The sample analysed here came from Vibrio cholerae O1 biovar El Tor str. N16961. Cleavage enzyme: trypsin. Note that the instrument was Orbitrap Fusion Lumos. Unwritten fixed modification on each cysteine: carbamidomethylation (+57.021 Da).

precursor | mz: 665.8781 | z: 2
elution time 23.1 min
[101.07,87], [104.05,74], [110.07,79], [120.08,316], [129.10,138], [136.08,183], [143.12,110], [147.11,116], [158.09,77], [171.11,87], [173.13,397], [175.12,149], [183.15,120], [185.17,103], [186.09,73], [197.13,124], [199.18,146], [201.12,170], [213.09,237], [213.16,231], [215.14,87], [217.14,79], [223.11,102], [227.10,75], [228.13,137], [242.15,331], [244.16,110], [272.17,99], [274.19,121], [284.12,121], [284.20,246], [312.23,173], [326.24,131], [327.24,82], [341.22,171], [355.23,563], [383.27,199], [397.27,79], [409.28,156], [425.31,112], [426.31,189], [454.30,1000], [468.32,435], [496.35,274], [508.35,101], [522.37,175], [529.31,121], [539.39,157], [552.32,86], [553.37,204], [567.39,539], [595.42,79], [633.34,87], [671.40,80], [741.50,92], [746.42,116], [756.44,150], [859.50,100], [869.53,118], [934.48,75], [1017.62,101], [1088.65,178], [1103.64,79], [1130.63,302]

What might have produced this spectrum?
SIGGFLNLSGIPR 99%

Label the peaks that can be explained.
120.08	F immonium
158.09	y1-NH3
173.13	a2
175.12	y1
201.12	b2
272.17	y2
529.31	y5
756.44	y7
869.53	y8
1130.63	y11

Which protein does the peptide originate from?
PNPLA domain-containing protein (VC_0603, Q9KUB9), residues 657 to 669.

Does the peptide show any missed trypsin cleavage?
Zero missed sites.

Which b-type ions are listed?
b2.

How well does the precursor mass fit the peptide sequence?
The error is +0.9 ppm, given a calculated m/z of 665.8775.